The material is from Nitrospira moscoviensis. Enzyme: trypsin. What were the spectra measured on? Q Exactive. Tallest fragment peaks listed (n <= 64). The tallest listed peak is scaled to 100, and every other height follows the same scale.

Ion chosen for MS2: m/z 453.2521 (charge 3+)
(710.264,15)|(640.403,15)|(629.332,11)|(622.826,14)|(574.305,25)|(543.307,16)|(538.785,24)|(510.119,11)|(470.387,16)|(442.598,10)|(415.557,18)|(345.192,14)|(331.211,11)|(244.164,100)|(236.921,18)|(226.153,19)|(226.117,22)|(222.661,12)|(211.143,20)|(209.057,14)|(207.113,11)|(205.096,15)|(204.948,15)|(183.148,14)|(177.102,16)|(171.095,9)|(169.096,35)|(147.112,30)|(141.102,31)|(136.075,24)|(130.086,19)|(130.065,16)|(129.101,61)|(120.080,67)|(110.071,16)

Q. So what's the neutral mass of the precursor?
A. Taking the proton mass 1.00728 off the m/z and then multiplying by 3 gives 1356.734 Da.

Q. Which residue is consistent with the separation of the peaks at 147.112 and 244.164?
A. The gap amounts to 97.052; the matching residue is proline (P) at residue mass 97.053.

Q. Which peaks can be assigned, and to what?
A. 147.112 = y1 +K, 244.164 = y2 +P, 543.307 = y5 +GEI, 538.785 = y10^2, 574.305 = y11^2 +A, 622.826 = y12^2 +P, 415.557 = y12^3, 211.143 = b2 +LP, 129.101 = y1-H2O, 130.086 = y1-NH3, 226.153 = y2-H2O, 183.148 = a2, 141.102 = internal-PA-CO, 169.096 = internal-PA, 177.102 = internal-GF-CO, 205.096 = internal-GF, 226.117 = internal-PAG, 120.080 = immonium F

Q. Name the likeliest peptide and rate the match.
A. LPAGFSNKGEIPK
Assignment confidence: 0.99
Other contenders: none found